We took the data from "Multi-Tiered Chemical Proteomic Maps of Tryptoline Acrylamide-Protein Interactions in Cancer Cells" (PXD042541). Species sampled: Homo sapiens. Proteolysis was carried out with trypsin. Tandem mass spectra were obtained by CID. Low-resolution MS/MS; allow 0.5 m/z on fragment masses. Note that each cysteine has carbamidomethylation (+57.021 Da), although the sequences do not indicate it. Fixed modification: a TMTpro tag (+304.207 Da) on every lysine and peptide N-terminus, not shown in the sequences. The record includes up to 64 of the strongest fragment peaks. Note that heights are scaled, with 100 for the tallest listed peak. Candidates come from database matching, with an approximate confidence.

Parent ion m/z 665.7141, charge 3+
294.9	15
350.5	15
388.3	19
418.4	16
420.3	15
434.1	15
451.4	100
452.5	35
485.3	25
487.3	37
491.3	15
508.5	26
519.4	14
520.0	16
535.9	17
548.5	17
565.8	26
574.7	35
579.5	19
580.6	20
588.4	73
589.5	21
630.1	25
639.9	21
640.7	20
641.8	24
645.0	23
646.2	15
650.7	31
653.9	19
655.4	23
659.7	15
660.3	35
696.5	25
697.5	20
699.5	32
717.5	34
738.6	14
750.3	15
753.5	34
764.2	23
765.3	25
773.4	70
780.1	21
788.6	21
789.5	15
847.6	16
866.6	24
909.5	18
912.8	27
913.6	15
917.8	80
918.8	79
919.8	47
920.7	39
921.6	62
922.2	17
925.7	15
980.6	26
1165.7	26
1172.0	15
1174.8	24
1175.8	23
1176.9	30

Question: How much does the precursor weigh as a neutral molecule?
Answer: With 1.00728 as the proton mass, (m/z − 1.00728) × 3 = 1994.120 Da.

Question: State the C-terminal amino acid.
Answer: Lysine, K.

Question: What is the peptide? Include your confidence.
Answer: DIYGLNGQIEHK (confidence 0.99)

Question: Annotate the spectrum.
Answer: 294.9 is y(2)++, 420.3 is b(1)+, 451.4 is y(1)+, 452.5 is y(1)+ 13C, 508.5 is y(6)++, 519.4 is b(7)++, 574.7 is b(8)-H2O++, 588.4 is y(2)+, 589.5 is y(2)+ 13C, 639.9 is b(9)++, 650.7 is y(9)++, 696.5 is b(3)+, 699.5 is y(3)-H2O+, 717.5 is y(3)+, 753.5 is b(4)+, 773.4 is b(11)++, 788.6 is y(11)++, 866.6 is b(5)+, 980.6 is b(6)+, 1165.7 is b(8)+

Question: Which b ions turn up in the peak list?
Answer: b1, b3, b4, b5, b6, b7, b8, b9 and b11.

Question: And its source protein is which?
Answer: Lipid droplet-associated hydrolase (LDAH, Q9H6V9), residues 108 to 119.

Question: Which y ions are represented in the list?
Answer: y1, y2, y3, y6, y9 and y11.

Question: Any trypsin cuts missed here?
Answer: Missed cleavages: none.